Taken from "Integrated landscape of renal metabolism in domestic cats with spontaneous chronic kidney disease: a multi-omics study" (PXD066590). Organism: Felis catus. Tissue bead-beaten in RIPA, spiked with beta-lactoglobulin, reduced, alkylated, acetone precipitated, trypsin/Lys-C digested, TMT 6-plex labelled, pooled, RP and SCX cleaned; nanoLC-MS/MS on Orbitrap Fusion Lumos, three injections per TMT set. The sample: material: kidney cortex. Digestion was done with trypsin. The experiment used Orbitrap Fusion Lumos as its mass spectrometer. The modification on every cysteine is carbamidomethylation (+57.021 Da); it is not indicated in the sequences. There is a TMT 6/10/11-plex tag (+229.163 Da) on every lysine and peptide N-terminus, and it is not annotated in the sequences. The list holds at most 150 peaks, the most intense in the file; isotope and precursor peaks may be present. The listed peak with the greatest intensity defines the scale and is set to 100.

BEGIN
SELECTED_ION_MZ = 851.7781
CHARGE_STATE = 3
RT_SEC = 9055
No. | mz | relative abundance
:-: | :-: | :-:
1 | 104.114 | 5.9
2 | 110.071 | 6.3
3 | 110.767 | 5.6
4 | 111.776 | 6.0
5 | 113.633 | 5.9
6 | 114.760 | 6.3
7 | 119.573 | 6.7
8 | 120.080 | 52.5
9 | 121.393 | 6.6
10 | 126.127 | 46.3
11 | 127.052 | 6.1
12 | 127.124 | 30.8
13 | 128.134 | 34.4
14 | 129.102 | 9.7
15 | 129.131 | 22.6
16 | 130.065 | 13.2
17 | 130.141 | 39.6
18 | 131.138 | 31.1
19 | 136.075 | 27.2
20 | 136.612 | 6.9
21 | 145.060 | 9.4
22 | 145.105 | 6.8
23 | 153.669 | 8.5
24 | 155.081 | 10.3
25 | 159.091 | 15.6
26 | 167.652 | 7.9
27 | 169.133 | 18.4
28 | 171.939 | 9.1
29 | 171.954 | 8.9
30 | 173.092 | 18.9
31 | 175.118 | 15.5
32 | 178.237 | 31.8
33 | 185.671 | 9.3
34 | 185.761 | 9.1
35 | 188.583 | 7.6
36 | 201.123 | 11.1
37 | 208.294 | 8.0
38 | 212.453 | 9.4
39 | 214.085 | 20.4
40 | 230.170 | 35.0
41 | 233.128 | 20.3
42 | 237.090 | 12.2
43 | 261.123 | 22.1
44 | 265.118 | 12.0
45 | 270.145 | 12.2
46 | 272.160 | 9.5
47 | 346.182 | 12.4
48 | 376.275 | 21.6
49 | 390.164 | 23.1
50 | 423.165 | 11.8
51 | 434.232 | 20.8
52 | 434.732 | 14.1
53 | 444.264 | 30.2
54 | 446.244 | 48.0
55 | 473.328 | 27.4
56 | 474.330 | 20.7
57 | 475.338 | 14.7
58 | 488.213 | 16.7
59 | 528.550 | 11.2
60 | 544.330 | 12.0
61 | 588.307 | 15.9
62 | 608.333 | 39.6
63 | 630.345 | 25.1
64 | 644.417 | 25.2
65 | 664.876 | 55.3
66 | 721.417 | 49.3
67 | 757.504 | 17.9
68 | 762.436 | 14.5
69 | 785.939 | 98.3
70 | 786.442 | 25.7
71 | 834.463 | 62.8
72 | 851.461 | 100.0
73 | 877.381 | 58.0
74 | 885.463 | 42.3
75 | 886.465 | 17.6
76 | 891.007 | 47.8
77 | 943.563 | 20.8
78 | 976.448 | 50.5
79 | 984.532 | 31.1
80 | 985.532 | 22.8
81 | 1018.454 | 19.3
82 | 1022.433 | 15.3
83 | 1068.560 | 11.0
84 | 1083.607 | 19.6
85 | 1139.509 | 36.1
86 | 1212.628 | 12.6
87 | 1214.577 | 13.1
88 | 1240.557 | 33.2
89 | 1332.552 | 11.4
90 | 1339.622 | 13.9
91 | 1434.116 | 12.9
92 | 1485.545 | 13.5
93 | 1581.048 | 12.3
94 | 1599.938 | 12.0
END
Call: TN(deam)GKEPELLEPIPYEFM(ox)A
Estimated confidence: likely, 75%
Measured neutral mass: 2552.312 Da
Labelled peaks: 785.939 b(10)²⁺; 834.463 b(11)²⁺; 664.876 b(8)²⁺; 120.080 immonium F; 721.417 b(9)²⁺; 446.244 b(2); 891.007 b(12)²⁺; 126.127 reporter ion; 130.141 reporter ion; 608.333 b(7)²⁺; 230.170 intact tag; 128.134 reporter ion; 131.138 reporter ion; 127.124 reporter ion; 136.075 immonium Y; 786.442 b(10)²⁺ M+1; 390.164 int. PYE; 129.131 reporter ion; 173.092 y(2)-CH4SO; 237.090 y(2); 544.330 int. GKE